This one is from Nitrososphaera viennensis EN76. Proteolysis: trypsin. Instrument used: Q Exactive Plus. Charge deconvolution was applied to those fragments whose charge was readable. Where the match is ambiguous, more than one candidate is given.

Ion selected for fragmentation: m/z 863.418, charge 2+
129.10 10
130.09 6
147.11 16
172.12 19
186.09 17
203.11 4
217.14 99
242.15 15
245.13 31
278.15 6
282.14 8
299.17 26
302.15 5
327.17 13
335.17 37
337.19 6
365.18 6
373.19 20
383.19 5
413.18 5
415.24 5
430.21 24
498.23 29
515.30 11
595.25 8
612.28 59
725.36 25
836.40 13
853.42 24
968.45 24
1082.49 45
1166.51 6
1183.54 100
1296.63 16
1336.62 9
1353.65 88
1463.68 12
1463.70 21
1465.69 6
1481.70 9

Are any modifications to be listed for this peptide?
No, nothing to report.

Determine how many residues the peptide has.
A total of 15 residues.

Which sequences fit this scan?
- MLQGLTNDQINYGMK: confident, 99%

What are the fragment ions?
129.10 y1-H2O; 130.09 y1-NH3; 147.11 y1; 186.09 internal QG; 217.14 a2; 242.15 internal LQ; 245.13 b2; 278.15 y2; 299.17 internal LQG; 335.17 y3; 373.19 b3; 413.18 b4-NH3; 430.21 b4; 498.23 y4; 595.25 y5-NH3; 612.28 y5; 725.36 y6; 836.40 y7-NH3; 853.42 y7; 968.45 y8; 1082.49 y9; 1166.51 y10-NH3; 1183.54 y10; 1296.63 y11; 1336.62 y12-NH3; 1353.65 y12; 1463.70 y13-H2O; 1481.70 y13

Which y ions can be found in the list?
y1, y2, y3, y4, y5, y6, y7, y8, y9, y10, y11, y12 and y13.